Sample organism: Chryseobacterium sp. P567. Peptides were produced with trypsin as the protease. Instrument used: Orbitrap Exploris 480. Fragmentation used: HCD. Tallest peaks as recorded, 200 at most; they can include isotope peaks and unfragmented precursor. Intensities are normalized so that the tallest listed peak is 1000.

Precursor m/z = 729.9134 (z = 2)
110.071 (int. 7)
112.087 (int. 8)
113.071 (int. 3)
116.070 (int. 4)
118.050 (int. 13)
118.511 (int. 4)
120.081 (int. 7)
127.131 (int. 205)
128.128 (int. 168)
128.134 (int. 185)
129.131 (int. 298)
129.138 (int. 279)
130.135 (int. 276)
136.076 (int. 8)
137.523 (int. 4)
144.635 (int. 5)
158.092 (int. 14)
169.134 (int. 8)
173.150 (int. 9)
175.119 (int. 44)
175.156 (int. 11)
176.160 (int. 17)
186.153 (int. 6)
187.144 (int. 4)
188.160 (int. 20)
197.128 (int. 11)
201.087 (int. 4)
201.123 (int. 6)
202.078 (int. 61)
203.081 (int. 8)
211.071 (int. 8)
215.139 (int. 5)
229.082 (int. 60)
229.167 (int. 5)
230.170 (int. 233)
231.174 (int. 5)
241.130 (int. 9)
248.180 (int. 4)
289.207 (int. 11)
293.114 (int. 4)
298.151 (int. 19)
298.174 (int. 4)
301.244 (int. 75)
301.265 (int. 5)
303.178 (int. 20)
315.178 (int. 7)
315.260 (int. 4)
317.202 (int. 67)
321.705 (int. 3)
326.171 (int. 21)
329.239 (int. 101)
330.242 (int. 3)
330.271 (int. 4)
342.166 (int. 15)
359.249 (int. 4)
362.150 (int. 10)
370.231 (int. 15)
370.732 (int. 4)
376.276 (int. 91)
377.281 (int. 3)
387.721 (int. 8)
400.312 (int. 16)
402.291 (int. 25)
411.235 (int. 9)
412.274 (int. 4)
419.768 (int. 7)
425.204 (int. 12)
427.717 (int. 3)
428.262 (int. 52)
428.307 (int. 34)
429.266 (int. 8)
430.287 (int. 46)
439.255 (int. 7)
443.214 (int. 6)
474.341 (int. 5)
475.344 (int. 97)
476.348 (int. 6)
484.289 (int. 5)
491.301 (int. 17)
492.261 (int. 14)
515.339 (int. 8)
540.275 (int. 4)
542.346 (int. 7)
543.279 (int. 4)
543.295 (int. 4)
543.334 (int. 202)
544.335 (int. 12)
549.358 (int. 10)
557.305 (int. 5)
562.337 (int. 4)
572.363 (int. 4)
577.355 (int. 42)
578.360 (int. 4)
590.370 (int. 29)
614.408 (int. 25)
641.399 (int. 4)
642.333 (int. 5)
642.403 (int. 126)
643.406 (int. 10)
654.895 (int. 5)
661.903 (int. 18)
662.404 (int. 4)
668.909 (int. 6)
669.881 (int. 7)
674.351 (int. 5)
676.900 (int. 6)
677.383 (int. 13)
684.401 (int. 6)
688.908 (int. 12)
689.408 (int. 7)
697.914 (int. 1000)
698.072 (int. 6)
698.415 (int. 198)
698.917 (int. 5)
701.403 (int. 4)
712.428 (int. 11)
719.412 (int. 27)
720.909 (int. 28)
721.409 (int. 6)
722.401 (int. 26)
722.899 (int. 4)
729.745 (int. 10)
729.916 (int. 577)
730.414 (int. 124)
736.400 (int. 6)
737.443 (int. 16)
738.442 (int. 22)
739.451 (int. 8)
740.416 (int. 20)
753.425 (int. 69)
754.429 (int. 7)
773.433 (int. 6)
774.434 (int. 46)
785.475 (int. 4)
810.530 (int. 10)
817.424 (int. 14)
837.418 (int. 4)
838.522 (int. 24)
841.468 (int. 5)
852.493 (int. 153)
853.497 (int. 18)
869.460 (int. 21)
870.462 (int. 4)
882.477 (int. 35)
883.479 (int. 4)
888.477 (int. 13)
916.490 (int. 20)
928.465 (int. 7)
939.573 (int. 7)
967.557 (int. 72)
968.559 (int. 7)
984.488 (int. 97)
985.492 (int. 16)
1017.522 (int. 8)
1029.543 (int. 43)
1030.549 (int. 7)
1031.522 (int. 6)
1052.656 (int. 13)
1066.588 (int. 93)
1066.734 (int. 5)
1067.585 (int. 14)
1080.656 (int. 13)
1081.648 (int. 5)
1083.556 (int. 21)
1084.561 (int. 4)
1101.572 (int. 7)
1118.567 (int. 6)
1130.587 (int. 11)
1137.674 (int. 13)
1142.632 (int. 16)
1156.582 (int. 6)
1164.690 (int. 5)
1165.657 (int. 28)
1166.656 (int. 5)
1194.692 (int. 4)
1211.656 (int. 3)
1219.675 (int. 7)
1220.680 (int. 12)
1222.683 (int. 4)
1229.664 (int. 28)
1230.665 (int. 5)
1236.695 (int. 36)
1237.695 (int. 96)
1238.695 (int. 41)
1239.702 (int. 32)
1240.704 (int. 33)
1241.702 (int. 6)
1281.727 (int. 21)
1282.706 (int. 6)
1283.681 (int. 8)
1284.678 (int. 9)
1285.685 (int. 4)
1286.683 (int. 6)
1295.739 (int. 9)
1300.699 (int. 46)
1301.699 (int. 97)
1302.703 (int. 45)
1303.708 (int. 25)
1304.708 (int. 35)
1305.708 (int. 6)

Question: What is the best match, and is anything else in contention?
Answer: [TMT6plex]-VVDVPVEIGM[Oxidation]R
Assignment confidence: very strong

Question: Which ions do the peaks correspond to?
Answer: 175.119 y1, 492.261 y4, 817.424 y7, 916.490 y8, 1031.522 y9, 1130.587 y10, 329.239 b1, 428.307 b2, 543.334 b3, 642.403 b4, 838.522 b6, 1080.656 b8, 1137.674 b9, 158.092 y1-17, 315.178 y3-64, 362.150 y3-17, 428.262 y4-64, 557.305 y5-64, 753.425 y7-64, 852.493 y8-64, 1066.588 y10-64, 301.244 a1, 400.312 a2, 515.339 a3, 614.408 a4, 810.530 a6, 1052.656 a8, 697.914 precursor-64^2, 720.909 precursor-18^2, 729.916 precursor^2, 326.171 int(PVE), 439.255 int(PVEI), 112.087 imm R-17, 230.170 tag ion, 127.131 reporter ion, 128.128 reporter ion, 128.134 reporter ion, 129.131 reporter ion, 129.138 reporter ion, 130.135 reporter ion, 231.174 tag ion+i, 330.242 b1+i, 429.266 y4-64+i, 544.335 b3+i, 643.406 b4+i, 698.415 precursor-64^2+i, 698.917 precursor-64^2+2i, 721.409 precursor-18^2+i, 730.414 precursor^2+i, 754.429 y7-64+i, 853.497 y8-64+i, 1067.585 y10-64+i

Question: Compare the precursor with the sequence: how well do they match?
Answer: Theoretical m/z 729.9130; mass error +0.5 ppm.

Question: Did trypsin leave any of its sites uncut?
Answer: None present.

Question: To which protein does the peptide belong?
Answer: Ferrochelatase (hemH, A0AAJ1R3F0, Chryseobacterium gambrini), residues 86 to 96; number of other genes with the same peptide: 1.